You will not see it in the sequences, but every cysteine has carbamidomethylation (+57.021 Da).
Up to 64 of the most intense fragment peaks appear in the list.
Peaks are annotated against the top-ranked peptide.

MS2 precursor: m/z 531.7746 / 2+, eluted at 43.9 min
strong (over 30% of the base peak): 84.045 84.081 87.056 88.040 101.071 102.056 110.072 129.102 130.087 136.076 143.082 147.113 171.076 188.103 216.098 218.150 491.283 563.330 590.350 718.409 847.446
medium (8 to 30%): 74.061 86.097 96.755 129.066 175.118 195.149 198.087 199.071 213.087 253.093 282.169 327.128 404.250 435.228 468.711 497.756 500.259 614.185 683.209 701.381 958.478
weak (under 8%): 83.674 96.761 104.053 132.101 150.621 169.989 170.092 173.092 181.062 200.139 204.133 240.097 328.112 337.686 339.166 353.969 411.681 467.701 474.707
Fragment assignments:
m/z 74.061: imm. T
m/z 84.045: imm. E-H2O
m/z 84.081: imm. K-NH3
m/z 87.056: a1
m/z 101.071: imm. Q
m/z 102.056: imm. E
m/z 129.102: y1-H2O
m/z 130.087: y1-NH3
m/z 147.113: y1
m/z 188.103: a2
m/z 198.087: b2-H2O
m/z 199.071: b2-NH3
m/z 200.139: y2-H2O
m/z 216.098: b2
m/z 218.150: y2
m/z 327.128: b3-H2O
m/z 328.112: b3-NH3
m/z 404.250: y4
m/z 491.283: y5
m/z 590.350: y6
m/z 701.381: y7-NH3
m/z 718.409: y7
m/z 847.446: y8
Call: NTEQVSSVAK (confidence 99%)
Modified residues: none; Calculated monoisotopic mass: 1061.5353 Da; Intensity explained: 61%; Bonds covered: 7 of 9; Order not shown by the fragments: N1-T2, S7-V8

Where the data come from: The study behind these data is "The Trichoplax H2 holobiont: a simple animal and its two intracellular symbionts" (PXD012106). This one is from Trichoplax sp. H2. The sample: material: whole animals. Digestion: trypsin. Spectra were acquired by HCD fragmentation; the instrument was Q Exactive.